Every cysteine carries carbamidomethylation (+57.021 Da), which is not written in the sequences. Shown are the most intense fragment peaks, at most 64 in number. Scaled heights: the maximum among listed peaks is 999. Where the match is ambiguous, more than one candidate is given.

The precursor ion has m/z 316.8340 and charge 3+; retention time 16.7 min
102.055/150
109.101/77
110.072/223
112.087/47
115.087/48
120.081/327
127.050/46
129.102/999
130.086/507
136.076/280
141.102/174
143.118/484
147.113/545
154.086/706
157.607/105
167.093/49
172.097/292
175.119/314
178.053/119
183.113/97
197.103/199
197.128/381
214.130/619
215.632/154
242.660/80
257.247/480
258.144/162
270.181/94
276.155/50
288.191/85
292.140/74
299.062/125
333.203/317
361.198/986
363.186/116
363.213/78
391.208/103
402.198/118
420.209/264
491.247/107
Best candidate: GRFPAGSEK
P(correct): 99%
Runners-up: -
Formula: C41H65N13O13
Monoisotopic mass: 947.4825 Da
Mass error: -2.4 ppm
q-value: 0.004
Precursor neutral mass: 947.480 Da
Residues whose order the peaks leave open: G1-R2
Marked peaks: y1 = 147.113; y2 = 276.155; y3 = 363.186; y4 = 420.209; y5 = 491.247; b2 = 214.130; b3 = 361.198; y1-H2O = 129.102; y1-NH3 = 130.086; y2-H2O = 258.144; y4-H2O = 402.198; b2-NH3 = 197.103; b3-H2O++ = 172.097; a3 = 333.203; imm. E = 102.055; imm. R-NH3 = 112.087; imm. F = 120.081

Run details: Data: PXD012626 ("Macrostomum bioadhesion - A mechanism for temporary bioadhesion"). Taxon: Macrostomum lignano. Sample conditions: strain: DV1; material: adhesive footprints. The peptides come from proteins digested with trypsin. Fragmentation: HCD; instrument: Q Exactive.